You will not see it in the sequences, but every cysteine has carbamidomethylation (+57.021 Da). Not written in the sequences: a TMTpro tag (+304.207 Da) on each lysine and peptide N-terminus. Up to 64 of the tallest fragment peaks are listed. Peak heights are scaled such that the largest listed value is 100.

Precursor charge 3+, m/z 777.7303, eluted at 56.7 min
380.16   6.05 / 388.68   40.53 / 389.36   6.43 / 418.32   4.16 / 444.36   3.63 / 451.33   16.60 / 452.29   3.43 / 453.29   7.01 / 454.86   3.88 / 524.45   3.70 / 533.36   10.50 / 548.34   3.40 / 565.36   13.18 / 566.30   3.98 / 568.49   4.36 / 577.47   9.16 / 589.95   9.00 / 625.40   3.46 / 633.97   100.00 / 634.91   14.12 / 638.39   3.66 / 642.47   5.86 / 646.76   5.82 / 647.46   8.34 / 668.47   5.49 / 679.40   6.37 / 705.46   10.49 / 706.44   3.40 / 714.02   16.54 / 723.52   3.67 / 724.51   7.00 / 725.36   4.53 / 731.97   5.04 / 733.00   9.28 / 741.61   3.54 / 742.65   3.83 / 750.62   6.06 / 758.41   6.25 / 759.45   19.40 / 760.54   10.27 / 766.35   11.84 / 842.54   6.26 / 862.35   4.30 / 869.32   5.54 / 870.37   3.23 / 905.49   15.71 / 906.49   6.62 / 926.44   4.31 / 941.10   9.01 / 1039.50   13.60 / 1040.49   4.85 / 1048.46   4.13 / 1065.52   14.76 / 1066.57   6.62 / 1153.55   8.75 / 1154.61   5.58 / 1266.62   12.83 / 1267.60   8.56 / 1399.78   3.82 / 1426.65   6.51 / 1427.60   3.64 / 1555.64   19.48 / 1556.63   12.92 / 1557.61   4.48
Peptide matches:
  LCM(ox)GSGLNLCEPNNK (0.99)
Molecular formula: C84[13C]14H165N23[15N]4O31S3; Theoretical neutral mass: 2330.1678 Da; Mass error: +0.5 ppm; Precursor neutral mass: 2330.169 Da
Peaks accounted for: {"388.68": "y4(2+)", "418.32": "b1", "451.33": "y1", "452.29": "y1 M+1", "453.29": "y5(2+)", "533.36": "y6(2+)", "548.34": "y2-NH3", "565.36": "y2", "566.30": "y2 M+1", "577.47": "b8(2+)", "589.95": "y7(2+)", "633.97": "b9(2+)", "646.76": "y8(2+)", "679.40": "y3", "714.02": "b10(2+)", "725.36": "b3", "731.97": "y10(2+)", "758.41": "y4-H2O", "759.45": "y4-NH3", "760.54": "y4-NH3 M+1", "766.35": "y11-H2O(2+)", "869.32": "b5", "870.37": "b5 M+1", "905.49": "y5", "906.49": "y5 M+1", "926.44": "b6", "941.10": "b14(2+)", "1039.50": "b7", "1040.49": "b7 M+1", "1048.46": "y6-NH3", "1065.52": "y6", "1066.57": "y6 M+1", "1153.55": "b8", "1154.61": "b8 M+1", "1266.62": "b9", "1267.60": "b9 M+1", "1426.65": "b10", "1427.60": "b10 M+1", "1555.64": "b11", "1556.63": "b11 M+1"}

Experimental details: The sample was obtained from Homo sapiens. The sample: material: retina (macular punch inferior to fovea); mixed in multiplex: post-mortem interval 12 h and 18 h, 7 donors; fraction: high pH fraction 25% acetonitrile. Proteins were digested with trypsin. The measurements used Orbitrap Eclipse as the mass spectrometer and CID for fragmentation. Fragments were measured at unit resolution, so match them within 0.5 m/z.